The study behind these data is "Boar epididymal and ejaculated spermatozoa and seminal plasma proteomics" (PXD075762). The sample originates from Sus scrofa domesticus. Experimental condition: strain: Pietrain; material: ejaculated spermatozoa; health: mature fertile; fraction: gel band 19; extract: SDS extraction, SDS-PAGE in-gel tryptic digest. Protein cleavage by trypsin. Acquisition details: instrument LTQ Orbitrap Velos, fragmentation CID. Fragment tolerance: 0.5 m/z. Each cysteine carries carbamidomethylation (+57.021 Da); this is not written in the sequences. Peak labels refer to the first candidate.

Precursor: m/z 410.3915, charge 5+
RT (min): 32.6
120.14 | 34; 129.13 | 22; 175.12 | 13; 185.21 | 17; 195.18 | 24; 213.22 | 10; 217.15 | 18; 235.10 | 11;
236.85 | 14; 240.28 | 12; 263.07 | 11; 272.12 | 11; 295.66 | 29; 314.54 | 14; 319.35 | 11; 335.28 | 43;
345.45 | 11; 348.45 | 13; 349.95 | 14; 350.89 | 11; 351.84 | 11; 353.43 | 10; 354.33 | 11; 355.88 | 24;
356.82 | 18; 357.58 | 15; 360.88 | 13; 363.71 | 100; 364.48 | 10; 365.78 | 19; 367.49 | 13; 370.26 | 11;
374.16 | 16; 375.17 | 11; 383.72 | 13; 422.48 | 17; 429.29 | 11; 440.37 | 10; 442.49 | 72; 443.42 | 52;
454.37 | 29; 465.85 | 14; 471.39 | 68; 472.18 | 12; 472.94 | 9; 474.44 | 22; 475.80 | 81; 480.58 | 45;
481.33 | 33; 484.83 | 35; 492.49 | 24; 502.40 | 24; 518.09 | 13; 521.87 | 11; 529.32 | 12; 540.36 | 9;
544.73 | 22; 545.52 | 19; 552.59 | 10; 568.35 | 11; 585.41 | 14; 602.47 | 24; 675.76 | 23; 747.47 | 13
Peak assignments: 120.14 [Imm-F]; 175.12 [y1]; 335.28 [y2]; 363.71 [y8³⁺]; 471.39 [y7²⁺]; 480.58 [b8²⁺]; 529.32 [y4]; 544.73 [y8²⁺]; 602.47 [y9²⁺]; 675.76 [y10²⁺]; 747.47 [y5]
Ranked matches:
* LGRNEKFDFGHW(+31.99)GHCR 0.90
Calculated mass: 2046.9231 Da
Mass error: -1.0 ppm
Share of listed intensity explained: 29%